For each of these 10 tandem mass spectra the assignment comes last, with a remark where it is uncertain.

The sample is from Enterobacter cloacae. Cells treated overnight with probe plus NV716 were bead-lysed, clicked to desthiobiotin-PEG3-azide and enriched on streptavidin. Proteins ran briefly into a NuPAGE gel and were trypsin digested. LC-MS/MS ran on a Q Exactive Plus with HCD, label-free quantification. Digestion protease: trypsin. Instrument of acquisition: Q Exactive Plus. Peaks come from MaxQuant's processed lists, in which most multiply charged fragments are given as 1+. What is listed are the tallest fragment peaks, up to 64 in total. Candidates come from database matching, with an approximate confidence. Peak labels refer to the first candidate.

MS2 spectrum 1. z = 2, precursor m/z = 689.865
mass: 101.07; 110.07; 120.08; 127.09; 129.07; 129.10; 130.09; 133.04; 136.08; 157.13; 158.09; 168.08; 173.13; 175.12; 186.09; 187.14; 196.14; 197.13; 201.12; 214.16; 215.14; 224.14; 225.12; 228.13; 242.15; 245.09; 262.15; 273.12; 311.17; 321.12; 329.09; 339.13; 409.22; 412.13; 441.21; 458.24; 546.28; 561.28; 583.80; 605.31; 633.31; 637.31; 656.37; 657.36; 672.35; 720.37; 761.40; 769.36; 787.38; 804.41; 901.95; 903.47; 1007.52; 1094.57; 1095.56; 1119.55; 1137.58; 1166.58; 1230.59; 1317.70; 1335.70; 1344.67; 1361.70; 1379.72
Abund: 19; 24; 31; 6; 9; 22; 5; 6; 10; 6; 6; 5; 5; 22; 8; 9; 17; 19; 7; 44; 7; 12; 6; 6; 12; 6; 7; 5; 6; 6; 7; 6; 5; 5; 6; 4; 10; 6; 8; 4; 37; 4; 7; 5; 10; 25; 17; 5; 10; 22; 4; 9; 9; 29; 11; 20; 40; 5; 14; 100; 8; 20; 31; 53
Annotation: 101.07 a1; 110.07 Imm-H; 120.08 Imm-F; 158.09 y1-NH3; 175.12 y1; 214.16 a2; 224.14 b2-H2O; 225.12 b2-NH3; 242.15 b2; 262.15 y2; 311.17 b3-H2O; 409.22 y3; 458.24 b4-H2O; 546.28 y4; 633.31 y5; 787.38 y6-NH3; 804.41 y6; 1137.58 y9
Candidates, best first:
1) QISFVK[Carbamyl]SHFSR 90%

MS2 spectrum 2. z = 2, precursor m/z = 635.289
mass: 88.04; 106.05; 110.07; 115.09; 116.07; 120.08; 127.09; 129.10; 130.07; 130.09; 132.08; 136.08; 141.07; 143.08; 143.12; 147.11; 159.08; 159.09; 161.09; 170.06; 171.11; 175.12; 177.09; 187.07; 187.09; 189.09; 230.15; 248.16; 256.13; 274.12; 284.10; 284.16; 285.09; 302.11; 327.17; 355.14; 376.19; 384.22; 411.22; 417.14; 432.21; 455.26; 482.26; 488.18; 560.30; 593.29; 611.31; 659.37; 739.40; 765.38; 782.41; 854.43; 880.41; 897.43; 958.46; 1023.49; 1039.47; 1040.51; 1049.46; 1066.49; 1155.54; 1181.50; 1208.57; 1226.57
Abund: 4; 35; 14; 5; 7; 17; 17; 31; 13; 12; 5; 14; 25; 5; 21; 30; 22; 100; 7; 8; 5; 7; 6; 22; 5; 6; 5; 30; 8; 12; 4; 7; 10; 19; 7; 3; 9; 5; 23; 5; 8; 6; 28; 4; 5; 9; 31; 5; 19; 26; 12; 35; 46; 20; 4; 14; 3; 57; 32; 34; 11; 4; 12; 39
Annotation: 88.04 Imm-D; 129.10 y1-H2O; 130.09 y1-NH3; 136.08 Imm-Y; 147.11 y1; 159.08 a2; 159.09 Imm-W; 187.07 b2; 230.15 y2-H2O; 248.16 y2; 274.12 int(DW-CO); 302.11 int(DW); 355.14 b3-H2O; 411.22 y3; 417.14 int(DWD); 482.26 y4; 488.18 b4; 765.38 y6-NH3; 782.41 y6; 880.41 y7-NH3; 897.43 y7; 1066.49 y8-NH3
Candidates, best first:
1) ADWDKD[Carbamidomethyl]AYTK 45%
2) ADWDK[Carbamidomethyl]DAYTK 30%

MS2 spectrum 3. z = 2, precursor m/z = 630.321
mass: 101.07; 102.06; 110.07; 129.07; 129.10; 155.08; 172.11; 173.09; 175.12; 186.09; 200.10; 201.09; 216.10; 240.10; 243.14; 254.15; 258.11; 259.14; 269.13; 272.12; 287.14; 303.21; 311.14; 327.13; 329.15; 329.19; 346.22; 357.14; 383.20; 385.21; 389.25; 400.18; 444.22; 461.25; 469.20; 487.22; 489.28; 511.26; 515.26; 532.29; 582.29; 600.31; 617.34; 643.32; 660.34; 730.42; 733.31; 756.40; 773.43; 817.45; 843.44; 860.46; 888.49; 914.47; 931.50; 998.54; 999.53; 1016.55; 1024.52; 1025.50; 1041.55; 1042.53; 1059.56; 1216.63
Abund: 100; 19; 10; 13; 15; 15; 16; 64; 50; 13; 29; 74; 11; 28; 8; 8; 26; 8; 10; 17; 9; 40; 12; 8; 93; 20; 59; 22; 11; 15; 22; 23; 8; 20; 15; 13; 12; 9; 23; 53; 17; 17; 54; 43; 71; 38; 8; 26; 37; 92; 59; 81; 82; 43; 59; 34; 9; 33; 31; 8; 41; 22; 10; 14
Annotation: 101.07 Imm-Q; 102.06 Imm-E; 172.11 int(QA-CO); 173.09 a2; 175.12 y1; 200.10 int(QA); 201.09 b2; 240.10 int(EQ-H2O); 258.11 int(EQ); 259.14 int(DK[Carbamyl]-CO); 287.14 int(DK[Carbamyl]); 311.14 b3-H2O; 329.15 b3; 329.19 y2-NH3; 346.22 y2; 400.18 b4; 444.22 y3-NH3; 461.25 y3; 469.20 b5-H2O; 487.22 b5; 515.26 y4-NH3; 532.29 y4; 582.29 b6-H2O; 643.32 y5-NH3; 660.34 y5; 756.40 y6-NH3; 773.43 y6; 843.44 y7-NH3; 860.46 y7; 914.47 y8-NH3; 931.50 y8; 1041.55 y9-H2O; 1042.53 y9-NH3; 1059.56 y9
Candidates, best first:
1) AEQASLQADK[Carbamyl]R 90%

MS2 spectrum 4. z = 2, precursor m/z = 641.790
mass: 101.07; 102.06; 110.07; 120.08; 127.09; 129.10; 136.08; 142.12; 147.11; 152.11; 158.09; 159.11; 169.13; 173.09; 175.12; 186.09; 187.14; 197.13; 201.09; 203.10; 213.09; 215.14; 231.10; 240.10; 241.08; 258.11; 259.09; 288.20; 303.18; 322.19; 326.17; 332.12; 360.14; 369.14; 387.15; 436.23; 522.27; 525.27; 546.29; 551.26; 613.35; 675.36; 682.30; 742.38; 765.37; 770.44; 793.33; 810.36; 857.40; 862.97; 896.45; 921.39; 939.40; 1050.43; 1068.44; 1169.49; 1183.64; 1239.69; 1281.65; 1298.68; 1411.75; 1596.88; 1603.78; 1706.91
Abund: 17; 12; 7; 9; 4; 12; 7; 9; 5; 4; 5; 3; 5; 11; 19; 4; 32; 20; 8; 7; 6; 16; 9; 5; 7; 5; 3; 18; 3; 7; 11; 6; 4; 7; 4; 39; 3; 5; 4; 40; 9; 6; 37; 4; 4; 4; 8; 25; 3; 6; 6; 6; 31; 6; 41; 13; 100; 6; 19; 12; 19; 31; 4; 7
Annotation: 101.07 Imm-Q; 102.06 Imm-E; 120.08 Imm-F; 158.09 y1-NH3; 175.12 y1; 187.14 a2; 197.13 b2-H2O; 203.10 int(TE-CO); 213.09 int(TE-H2O); 215.14 b2; 231.10 int(TE); 240.10 int(EQ-H2O); 241.08 int(EE-H2O); 258.11 int(EQ); 259.09 int(EE); 322.19 y2; 326.17 b3-H2O; 360.14 int(TEE); 369.14 int(EEQ-H2O); 387.15 int(EEQ); 436.23 y3; 551.26 y4; 682.30 y5; 793.33 y6-NH3; 810.36 y6; 921.39 y7-H2O; 939.40 y7; 1050.43 y8-H2O; 1068.44 y8; 1169.49 y9
Candidates, best first:
1) LTEEQMN[Deamidated]NFR 98%

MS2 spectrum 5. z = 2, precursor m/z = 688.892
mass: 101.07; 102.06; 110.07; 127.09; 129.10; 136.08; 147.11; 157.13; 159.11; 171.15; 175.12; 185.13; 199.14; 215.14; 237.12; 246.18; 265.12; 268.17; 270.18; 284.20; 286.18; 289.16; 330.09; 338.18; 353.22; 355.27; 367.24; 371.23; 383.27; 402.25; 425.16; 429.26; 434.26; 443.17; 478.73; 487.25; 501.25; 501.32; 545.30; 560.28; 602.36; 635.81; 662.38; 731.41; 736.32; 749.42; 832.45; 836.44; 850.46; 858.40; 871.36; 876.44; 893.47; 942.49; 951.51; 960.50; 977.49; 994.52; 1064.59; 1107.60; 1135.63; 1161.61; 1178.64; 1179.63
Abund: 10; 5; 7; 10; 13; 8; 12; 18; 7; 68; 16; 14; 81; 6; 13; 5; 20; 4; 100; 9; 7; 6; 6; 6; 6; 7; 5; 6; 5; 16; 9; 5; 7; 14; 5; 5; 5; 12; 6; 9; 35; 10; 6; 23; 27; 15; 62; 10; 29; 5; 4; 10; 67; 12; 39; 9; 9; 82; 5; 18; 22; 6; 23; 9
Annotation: 129.10 y1-H2O; 147.11 y1; 157.13 int(AL-CO); 171.15 a2; 185.13 int(AL); 199.14 b2; 215.14 int(LT); 246.18 y2; 268.17 int(ALT-H2O); 270.18 b3; 284.20 int(VAL); 286.18 int(ALT); 355.27 a4; 383.27 b4; 434.26 y4; 545.30 y11-H2O²⁺; 662.38 y6; 731.41 y7-H2O; 749.42 y7; 836.44 y8; 876.44 y9-NH3; 893.47 y9; 977.49 y10-NH3; 994.52 y10; 1107.60 y11; 1161.61 y12-NH3; 1178.64 y12
Candidates, best first:
1) VVALTGSSGK[Carbamyl]TSVK 90%

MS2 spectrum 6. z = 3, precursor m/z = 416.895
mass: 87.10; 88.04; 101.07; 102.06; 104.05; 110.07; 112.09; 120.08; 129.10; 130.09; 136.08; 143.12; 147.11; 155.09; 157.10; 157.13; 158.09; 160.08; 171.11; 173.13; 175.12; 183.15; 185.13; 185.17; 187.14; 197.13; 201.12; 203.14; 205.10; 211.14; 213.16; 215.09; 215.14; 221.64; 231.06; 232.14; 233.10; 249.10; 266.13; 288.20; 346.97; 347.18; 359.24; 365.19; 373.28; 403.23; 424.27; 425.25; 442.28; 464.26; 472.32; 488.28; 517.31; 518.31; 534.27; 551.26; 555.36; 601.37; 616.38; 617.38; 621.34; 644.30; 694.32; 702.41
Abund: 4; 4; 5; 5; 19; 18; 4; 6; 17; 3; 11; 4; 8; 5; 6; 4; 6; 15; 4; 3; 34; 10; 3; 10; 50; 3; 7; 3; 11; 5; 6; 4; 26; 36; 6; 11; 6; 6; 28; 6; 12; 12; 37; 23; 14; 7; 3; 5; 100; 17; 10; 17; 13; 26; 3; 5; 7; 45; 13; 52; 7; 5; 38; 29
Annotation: 88.04 Imm-D; 101.07 Imm-Q; 110.07 Imm-H; 112.09 Imm-R-NH3; 158.09 y1-NH3; 175.12 y1; 221.64 y4²⁺; 232.14 y2; 249.10 b2-NH3; 266.13 b2; 347.18 b3-H2O; 365.19 b3; 424.27 y4-H2O; 425.25 y4-NH3; 442.28 y4; 464.26 b4; 555.36 y5; 694.32 b6
Candidates, best first:
1) HQVVN[Deamidated]DLPLGR 95%

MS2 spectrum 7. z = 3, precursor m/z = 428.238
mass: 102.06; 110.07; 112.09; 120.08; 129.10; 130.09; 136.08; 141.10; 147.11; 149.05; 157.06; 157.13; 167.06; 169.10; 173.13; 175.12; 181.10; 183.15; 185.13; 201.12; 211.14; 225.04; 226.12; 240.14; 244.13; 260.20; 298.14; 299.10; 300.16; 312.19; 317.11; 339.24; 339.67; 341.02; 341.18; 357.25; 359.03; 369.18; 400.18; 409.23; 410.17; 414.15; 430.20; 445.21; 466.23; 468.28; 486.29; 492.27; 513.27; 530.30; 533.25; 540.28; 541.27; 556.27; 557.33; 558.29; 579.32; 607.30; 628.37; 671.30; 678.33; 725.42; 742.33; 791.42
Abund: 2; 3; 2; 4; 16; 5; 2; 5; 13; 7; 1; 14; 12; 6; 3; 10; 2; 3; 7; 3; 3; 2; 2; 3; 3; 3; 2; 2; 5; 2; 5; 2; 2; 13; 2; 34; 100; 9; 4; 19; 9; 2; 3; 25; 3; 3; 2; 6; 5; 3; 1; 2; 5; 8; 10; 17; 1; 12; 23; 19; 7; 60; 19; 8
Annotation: 102.06 Imm-E; 129.10 y1-H2O; 130.09 y1-NH3; 147.11 y1; 226.12 b2-H2O; 240.14 int(PAA); 244.13 b2; 260.20 y2; 298.14 int(AEP); 299.10 int(N[Deamidated]SN-H2O); 317.11 int(N[Deamidated]SN); 339.24 y3-H2O; 357.25 y3; 369.18 int(PAAE); 430.20 int(N[Deamidated]SNL); 445.21 b4; 466.23 int(PAAEP); 468.28 y4-H2O; 486.29 y4; 530.30 a5; 540.28 b5-H2O; 541.27 b5-NH3; 557.33 y5; 558.29 b5; 579.32 int(PAAEPL); 628.37 y6; 725.42 y7
Candidates, best first:
1) KN[Deamidated]SNLPAAEPLK 85%
2) KNSN[Deamidated]LPAAEPLK 10%

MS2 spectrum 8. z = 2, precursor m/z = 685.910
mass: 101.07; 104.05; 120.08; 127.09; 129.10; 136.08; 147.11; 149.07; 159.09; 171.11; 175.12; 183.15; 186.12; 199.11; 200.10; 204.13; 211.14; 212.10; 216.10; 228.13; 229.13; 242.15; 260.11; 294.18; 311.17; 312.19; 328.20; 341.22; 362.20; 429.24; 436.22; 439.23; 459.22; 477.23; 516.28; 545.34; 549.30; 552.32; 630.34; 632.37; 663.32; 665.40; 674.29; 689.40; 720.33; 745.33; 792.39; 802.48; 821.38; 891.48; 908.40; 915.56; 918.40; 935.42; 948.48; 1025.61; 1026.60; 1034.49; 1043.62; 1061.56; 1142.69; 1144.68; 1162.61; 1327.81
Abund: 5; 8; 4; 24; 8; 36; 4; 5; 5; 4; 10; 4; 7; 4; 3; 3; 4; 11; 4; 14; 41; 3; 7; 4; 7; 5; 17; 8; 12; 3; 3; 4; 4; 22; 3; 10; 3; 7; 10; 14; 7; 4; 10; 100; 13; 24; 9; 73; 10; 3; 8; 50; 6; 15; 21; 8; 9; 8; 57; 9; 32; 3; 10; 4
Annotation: 101.07 Imm-Q; 171.11 int(LG); 175.12 y1; 212.10 b2-NH3; 228.13 int(VQ); 229.13 b2; 242.15 int(QL); 311.17 b3-NH3; 328.20 b3; 341.22 int(VQL); 439.23 b4-NH3; 545.34 y5; 552.32 b5-NH3; 632.37 y6; 665.40 b6-NH3; 689.40 y7; 802.48 y8; 915.56 y9; 1025.61 y10-H2O; 1026.60 y10-NH3; 1043.62 y10; 1142.69 y11
Candidates, best first:
1) GK[Carbamyl]VQLLGSGSILR 85%
2) [Carbamyl]-GKVQLLGSGSILR 5%

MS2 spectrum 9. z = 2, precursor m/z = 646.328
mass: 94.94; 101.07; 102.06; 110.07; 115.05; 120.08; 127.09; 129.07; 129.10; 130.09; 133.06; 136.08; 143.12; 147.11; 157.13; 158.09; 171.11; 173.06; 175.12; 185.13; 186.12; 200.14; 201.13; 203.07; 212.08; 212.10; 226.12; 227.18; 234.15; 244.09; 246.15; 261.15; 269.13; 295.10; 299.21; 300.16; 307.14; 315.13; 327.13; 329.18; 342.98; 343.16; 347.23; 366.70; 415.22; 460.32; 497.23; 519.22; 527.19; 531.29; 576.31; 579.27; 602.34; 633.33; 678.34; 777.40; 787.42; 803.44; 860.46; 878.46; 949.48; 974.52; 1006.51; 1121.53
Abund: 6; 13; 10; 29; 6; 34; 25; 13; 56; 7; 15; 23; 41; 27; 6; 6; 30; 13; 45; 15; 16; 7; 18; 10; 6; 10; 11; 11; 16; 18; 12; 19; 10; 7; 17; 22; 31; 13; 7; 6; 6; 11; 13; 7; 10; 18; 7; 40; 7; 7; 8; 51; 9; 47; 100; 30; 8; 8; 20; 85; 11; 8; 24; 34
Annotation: 143.12 a2; 158.09 y1-NH3; 171.11 b2; 175.12 y1; 244.09 int(ADG); 315.13 int(ADGA); 329.18 int(GATV); 343.16 b4; 497.23 b6-H2O; 579.27 y5; 678.34 y6; 777.40 y7; 860.46 y8-H2O; 878.46 y8; 949.48 y9; 1006.51 y10; 1121.53 y11
Candidates, best first:
1) VADGATVVS[Formyl]TSTR 25%
2) VADGATVVSTS[Formyl]TR 25%
3) VADGATVVST[Formyl]STR 20%
4) VADGATVVSTST[Formyl]R 20%

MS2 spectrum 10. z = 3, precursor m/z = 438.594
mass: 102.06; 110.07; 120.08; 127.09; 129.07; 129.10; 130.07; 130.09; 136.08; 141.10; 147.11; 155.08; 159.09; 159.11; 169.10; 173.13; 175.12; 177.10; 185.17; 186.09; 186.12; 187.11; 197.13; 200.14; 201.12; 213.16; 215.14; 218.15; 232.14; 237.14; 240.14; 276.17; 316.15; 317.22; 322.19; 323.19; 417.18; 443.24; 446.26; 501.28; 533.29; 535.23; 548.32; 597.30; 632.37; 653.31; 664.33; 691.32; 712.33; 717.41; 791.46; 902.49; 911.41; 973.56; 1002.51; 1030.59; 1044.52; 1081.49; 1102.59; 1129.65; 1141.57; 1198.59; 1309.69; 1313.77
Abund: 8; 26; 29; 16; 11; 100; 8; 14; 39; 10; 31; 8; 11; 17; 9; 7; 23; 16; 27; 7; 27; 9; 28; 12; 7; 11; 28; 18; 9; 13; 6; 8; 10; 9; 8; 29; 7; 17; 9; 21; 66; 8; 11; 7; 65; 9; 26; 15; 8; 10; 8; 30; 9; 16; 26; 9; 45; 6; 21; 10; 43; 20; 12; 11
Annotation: 175.12 y1; 200.14 b2; 232.14 y2; 323.19 y6²⁺; 443.24 y9-NH3²⁺; 501.28 y10²⁺; 902.49 y9; 1313.77 prec
Candidates, best first:
1) KALVT[Formyl]GASRGLGR 25%
2) ALRDEARALVAK picked at isotope +1 10%
3) KALVTGAS[Formyl]RGLGR 10%